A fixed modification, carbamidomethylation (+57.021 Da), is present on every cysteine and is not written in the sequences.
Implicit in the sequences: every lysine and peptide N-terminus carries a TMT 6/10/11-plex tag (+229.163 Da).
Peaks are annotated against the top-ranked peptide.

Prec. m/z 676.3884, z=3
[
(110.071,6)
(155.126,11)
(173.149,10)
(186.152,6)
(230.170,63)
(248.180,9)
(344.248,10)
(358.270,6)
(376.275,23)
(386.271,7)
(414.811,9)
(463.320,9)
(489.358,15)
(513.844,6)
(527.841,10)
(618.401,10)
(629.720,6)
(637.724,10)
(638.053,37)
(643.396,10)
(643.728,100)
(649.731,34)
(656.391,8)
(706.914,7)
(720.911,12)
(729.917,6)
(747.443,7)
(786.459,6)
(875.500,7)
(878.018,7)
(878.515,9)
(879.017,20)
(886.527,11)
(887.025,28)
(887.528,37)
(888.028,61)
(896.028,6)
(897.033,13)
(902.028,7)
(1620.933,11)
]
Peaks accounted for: 376.275 (y1) | 489.358 (y2) | 618.401 (y3) | 747.443 (y4) | 875.500 (y5) | 386.271 (b1) | 463.320 (b4-H3PO4^2) | 527.841 (b5-H3PO4^2) | 656.391 (b7-H3PO4^2) | 720.911 (b8-H3PO4^2) | 643.728 (precursor-H3PO4^3) | 230.170 (tag ion)
Sequence: RKLS(ph)EQEELK
Confidence: 0.99
Not ruled out: -
Mods: phosphorylation on S4
Calculated monoisotopic mass: 2026.1432 Da
Precursor mass error: +0.1 ppm
Explained intensity: 41%
Protein: Structural maintenance of chromosomes flexible hinge domain-containing protein 1 (SMCHD1, A6NHR9)
Organism: Homo sapiens
Observed mass: 2026.143 Da
Order taken from the database: K2-E5

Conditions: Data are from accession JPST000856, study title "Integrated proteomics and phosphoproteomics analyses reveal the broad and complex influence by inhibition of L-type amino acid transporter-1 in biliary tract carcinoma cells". This one is from Homo sapiens. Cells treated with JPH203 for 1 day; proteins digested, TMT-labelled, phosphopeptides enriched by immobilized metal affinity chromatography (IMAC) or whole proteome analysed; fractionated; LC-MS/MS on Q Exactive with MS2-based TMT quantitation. Sample details: strain: HuCCT1; material: biliary tract cancer cells; extract: IMAC phosphopeptide enrichment. Proteins were proteolysed with trypsin. Measurements were performed with Q Exactive as the instrument.